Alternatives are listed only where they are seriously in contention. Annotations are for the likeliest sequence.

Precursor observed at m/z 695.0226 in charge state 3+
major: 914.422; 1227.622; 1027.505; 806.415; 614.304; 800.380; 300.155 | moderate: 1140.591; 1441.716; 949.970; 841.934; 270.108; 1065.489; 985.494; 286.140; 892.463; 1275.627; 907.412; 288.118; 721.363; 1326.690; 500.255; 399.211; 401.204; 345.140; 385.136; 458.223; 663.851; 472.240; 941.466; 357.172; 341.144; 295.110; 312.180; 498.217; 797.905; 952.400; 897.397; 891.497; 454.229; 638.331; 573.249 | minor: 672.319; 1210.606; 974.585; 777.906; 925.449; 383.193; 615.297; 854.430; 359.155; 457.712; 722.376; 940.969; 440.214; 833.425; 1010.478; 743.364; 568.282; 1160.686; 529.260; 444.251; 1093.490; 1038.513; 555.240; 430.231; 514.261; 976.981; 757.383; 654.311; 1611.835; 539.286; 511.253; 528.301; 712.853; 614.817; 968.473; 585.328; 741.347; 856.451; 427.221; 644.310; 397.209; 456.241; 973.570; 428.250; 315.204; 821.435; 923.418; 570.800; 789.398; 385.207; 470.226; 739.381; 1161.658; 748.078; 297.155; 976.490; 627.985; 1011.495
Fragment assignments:
914.422,y7
1227.622,y10
1027.505,y8
806.415,y14²⁺
614.304,y5
800.380,y6
300.155,b3
1140.591,y9
1441.716,y12
949.970,y17²⁺
841.934,y15²⁺
270.108,int ADT-H2O
985.494,y18²⁺
286.140,int GLD
892.463,y16²⁺
288.118,int ADT
721.363,y12²⁺
1326.690,y11
500.255,y4
399.211,y3
401.204,b4
345.140,int DTAG
663.851,y11²⁺
472.240,b5
941.466,y17-NH3²⁺
312.180,y2
797.905,y14-NH3²⁺
897.397,y7-NH3
454.229,b5-H2O
1210.606,y10-NH3
777.906,y13²⁺
383.193,b4-H2O
359.155,int ADTA
457.712,y7²⁺
940.969,y17-H2O²⁺
833.425,y15-NH3²⁺
1010.478,y8-NH3
529.260,b6
514.261,y8²⁺
976.981,y18-NH3²⁺
1611.835,y14
511.253,b6-H2O
712.853,y12-NH3²⁺
856.451,b9
428.250,int SLLN
570.800,y9²⁺
385.207,int GLDV
976.490,y18-H2O²⁺
Sequences that fit:
1. LADTAGLDVSLLNWNTSHR	near certain
Calculated monoisotopic mass: 2082.0494 Da; Matched intensity: 70%; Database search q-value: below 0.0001; Residues the ladder does not order: H18-R19

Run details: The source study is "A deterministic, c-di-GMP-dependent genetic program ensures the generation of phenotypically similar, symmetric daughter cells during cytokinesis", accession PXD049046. Species sampled: Myxococcus xanthus. Conditions of this sample: material: cells; treatment: biotin 100 µM and cephalexin 35 µg/ml; time: 4 h; medium: 1% CTT liquid medium; extract: streptavidin enrichment of biotinylated proteins, on-bead tryptic digest. Protease used: trypsin. Peptides were fragmented with HCD and the spectra were recorded on Orbitrap Exploris 480.